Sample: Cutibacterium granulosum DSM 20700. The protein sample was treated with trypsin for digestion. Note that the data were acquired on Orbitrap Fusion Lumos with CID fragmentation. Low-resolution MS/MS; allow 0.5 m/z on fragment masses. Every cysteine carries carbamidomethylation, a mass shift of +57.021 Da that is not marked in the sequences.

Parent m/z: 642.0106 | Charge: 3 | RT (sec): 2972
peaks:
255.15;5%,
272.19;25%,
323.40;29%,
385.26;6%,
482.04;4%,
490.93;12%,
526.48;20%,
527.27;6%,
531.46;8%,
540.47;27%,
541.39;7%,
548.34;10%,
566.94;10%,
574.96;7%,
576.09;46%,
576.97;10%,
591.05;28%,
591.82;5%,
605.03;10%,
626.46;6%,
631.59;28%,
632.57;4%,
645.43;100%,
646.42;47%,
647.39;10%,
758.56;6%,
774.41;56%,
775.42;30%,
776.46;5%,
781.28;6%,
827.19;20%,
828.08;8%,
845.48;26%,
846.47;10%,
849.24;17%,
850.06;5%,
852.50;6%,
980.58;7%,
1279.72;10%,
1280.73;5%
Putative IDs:
1) VQTAIHMAQVAEPYIPR | 99%
Elemental formula: C86H138N24O24S
Monoisotopic mass: 1923.0037 Da
Precursor error: +3.3 ppm
Explained intensity: 78%
From protein: Uridylate kinase (pyrH, U1FFM1)
Location: 99-115
Taxon: Cutibacterium granulosum
Neutral mass: 1923.010 Da
Matched peaks: 645.43 = y5 | 774.41 = y6 | 646.42 = y5 M+1 | 576.09 = b11^2+ | 775.42 = y6 M+1 | 323.40 = y5^2+ | 631.59 = b12-H2O^2+ | 540.47 = b10^2+ | 845.48 = y7 | 272.19 = y2 | 827.19 = b15^2+ | 849.24 = y15^2+ | 490.93 = b9^2+ | 846.47 = y7 M+1 | 1279.72 = b12 | 566.94 = b11-H2O^2+ | 548.34 = y4 | 980.58 = b9 | 852.50 = b8 | 385.26 = y3 | 781.28 = b7 | 1280.73 = b12 M+1 | 255.15 = y2-NH3